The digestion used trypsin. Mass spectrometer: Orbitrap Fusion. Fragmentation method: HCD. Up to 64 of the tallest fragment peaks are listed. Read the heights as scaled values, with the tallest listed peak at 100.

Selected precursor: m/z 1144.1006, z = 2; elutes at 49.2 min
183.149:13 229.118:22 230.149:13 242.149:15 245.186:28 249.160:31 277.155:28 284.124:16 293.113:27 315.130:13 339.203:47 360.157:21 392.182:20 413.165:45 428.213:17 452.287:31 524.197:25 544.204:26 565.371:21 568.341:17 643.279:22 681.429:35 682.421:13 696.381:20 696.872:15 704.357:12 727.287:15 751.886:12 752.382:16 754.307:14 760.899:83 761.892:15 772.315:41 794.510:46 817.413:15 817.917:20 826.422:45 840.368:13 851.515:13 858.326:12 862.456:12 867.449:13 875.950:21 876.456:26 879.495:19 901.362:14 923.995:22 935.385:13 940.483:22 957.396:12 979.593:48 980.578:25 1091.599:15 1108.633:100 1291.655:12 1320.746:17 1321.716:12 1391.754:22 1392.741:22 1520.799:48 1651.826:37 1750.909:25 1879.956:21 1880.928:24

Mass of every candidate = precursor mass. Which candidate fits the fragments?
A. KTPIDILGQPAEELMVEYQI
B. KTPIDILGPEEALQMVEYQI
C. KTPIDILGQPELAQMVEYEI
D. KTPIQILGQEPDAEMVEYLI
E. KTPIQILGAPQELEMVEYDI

KTPIQILGQEPDAEMVEYLI, choice D.

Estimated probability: 99%
Interpreted peaks: int. VE at 229.118, b2+ at 230.149, int. IQ at 242.149, y2+ at 245.186, int. YL-CO at 249.160, int. YL at 277.155, int. PDA at 284.124, int. EY at 293.113, int. GQE at 315.130, int. PIQ at 339.203, int. EMV at 360.157, int. VEY at 392.182, int. EPDA at 413.165, int. LGQE at 428.213, int. PIQI at 452.287, int. PDAEM at 544.204, int. PIQIL at 565.371, b5+ at 568.341, int. PDAEMV at 643.279, b6+ at 681.429, b13++ at 696.381, b14-H2O++ at 751.886, b14-NH3++ at 752.382, b14++ at 760.899, b7+ at 794.510, b15-H2O++ at 817.413, b15-NH3++ at 817.917, b15++ at 826.422, b16-NH3++ at 867.449, b16++ at 875.950, b16++ isotope at 876.456, b17++ at 940.483, b9+ at 979.593, b10-NH3+ at 1091.599, b10+ at 1108.633, b13+ at 1391.754, b14+ at 1520.799, b15+ at 1651.826, b16+ at 1750.909, b17+ at 1879.956